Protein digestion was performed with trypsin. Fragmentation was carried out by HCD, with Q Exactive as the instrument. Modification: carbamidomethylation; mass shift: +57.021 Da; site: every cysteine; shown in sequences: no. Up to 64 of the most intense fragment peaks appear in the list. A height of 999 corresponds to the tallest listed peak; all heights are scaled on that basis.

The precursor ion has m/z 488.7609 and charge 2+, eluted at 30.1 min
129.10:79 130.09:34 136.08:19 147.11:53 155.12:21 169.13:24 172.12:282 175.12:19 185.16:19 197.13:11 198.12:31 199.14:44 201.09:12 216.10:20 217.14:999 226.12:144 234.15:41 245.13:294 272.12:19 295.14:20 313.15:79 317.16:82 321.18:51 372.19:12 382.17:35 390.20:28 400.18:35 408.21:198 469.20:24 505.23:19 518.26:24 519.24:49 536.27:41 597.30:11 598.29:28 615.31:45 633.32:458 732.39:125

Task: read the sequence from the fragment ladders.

Neutral mass 975.507 Da (precursor m/z 488.7609, 2+).

The y ions, taken from the C-terminus, build up from water plus a proton (19.018):
y1 147.11: +128.09 = K
y2 234.15: +87.04 = S
y3 321.18: +87.03 = S
y4 408.21: +87.03 = S
y5 536.27: +128.06 = Q
y6 633.32: +97.05 = P
y7 732.39: +99.07 = V
Intact peptide (MH+) less the final y ion: 244.12 = a gap (could be F + P, or L/I + M, in either order)

These steps get as far as [gap 244.12]VPQSSSK, leaving the gaps open.

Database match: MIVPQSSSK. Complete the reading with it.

The gap of 244.12 is MI, calculated 244.125.
Total: 975.506 Da calculated, 975.507 Da from the precursor.

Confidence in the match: near certain, 99%
Peak identities: y1-H2O (129.10), y1-NH3 (130.09), y1 (147.11), int(VP-CO) (169.13), int(VP) (197.13), int(PQ-CO) (198.12), int(QS) (216.10), a2 (217.14), int(PQ) (226.12), y2 (234.15), b2 (245.13), int(PQS-H2O) (295.14), int(PQS) (313.15), y6²⁺ (317.16), y3 (321.18), y4-H2O (390.20), int(PQSS) (400.18), y4 (408.21), y5-H2O (518.26), y5-NH3 (519.24), y5 (536.27), y6-H2O (615.31), y6 (633.32), y7 (732.39)